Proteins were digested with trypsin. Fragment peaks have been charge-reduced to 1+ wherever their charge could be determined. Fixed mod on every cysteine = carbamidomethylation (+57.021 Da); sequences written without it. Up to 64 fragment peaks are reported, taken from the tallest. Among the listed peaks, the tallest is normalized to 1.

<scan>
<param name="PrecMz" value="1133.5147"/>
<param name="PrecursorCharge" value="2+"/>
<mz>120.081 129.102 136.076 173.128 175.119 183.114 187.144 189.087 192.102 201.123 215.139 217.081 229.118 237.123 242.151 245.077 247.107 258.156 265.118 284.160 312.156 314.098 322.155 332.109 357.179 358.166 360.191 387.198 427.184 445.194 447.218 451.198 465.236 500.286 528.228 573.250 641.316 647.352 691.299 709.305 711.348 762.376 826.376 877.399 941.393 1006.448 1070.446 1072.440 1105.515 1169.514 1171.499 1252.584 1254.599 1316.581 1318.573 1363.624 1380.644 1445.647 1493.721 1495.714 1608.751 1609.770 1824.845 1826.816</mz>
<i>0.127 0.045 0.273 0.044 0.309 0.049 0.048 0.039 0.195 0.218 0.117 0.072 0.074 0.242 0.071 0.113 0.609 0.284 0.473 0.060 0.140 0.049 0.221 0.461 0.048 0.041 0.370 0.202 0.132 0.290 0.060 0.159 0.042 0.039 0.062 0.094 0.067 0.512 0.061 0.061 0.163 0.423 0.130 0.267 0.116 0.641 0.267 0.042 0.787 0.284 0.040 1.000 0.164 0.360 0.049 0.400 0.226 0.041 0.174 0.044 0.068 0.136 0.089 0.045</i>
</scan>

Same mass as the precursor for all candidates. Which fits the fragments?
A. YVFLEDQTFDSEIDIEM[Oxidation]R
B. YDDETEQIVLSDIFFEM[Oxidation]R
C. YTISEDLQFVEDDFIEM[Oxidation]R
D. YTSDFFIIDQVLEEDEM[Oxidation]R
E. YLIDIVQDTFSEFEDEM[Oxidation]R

C
Matched b and y ions stand at 3 for A, 3 for B, 11 for C, 4 for D and 3 for E.

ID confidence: fairly confident, 85%
Other contenders: YTISEDIQFVEDDFIEM[Oxidation]R (doubtful, 15%)
Explained peaks (first sequence):
| m/z | ion |
|---|---|
| 120.081 | imm F |
| 136.076 | imm Y |
| 175.119 | y1 |
| 237.123 | a2 |
| 247.107 | b2-H2O |
| 258.156 | y2-CH4SO |
| 265.118 | b2 |
| 314.098 | int(SED-H2O) |
| 322.155 | y2 |
| 332.109 | int(SED) |
| 357.179 | int(DLQ) |
| 360.191 | b3-H2O |
| 387.198 | y3-CH4SO |
| 445.194 | int(ISED) |
| 451.198 | y3 |
| 465.236 | b4 |
| 500.286 | y4-CH4SO |
| 647.352 | y5-CH4SO |
| 691.299 | b6-H2O |
| 709.305 | b6 |
| 711.348 | y5 |
| 762.376 | y6-CH4SO |
| 826.376 | y6 |
| 877.399 | y7-CH4SO |
| 1006.448 | y8-CH4SO |
| 1070.446 | y8 |
| 1105.515 | y9-CH4SO |
| 1169.514 | y9 |
| 1252.584 | y10-CH4SO |
| 1316.581 | y10 |
| 1380.644 | y11-CH4SO |
| 1493.721 | y12-CH4SO |
| 1608.751 | y13-CH4SO |